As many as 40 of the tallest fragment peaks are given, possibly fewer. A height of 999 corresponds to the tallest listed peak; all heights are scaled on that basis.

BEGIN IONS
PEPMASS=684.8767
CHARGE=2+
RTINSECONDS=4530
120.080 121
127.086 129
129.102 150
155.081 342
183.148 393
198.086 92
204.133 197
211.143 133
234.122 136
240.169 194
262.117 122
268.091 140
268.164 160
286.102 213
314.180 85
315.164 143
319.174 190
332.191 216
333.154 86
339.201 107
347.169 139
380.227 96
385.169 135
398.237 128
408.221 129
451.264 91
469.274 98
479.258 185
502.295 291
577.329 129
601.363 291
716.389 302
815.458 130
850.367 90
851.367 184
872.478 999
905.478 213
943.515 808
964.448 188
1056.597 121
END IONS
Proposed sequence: GTGPIAGVDVGLQGK
Est. probability: 0.99
Mods: none | Calculated mass: 1367.7409 Da | Error: -1.5 ppm | Share of listed intensity explained: 70% | Cleavages seen: 10 of 14 | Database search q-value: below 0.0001 | Protein: Desmoplakin b (LOC115591463, A0A671W225) | Residues the ladder does not order: G1-G3, G11-L12, G14-K15
Peak annotations:
| m/z | ion |
|---|---|
| 204.133 | y2 |
| 332.191 | y3 |
| 502.295 | y5 |
| 601.363 | y6 |
| 716.389 | y7 |
| 815.458 | y8 |
| 872.478 | y9 |
| 943.515 | y10 |
| 1056.597 | y11 |
| 577.329 | y12++ |
| 129.102 | y1-H2O |
| 314.180 | y3-H2O |
| 315.164 | y3-NH3 |
| 198.086 | b3-H2O |
| 408.221 | b5-H2O |
| 479.258 | b6-H2O |
| 127.086 | internal-GP-CO |
| 155.081 | internal-GP |
| 183.148 | internal-PI-CO |
| 211.143 | internal-PI |
| 268.164 | internal-GPI |
| 339.201 | internal-GPIA |
| 398.237 | internal-VGLQ |

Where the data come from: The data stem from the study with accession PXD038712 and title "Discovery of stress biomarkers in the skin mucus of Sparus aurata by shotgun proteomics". In terms of species, the sample is from Sparus aurata. Experimental condition: material: skin mucus; treatment: hypoxia. The proteins were cleaved with trypsin. Measurements were performed with Q Exactive as the instrument.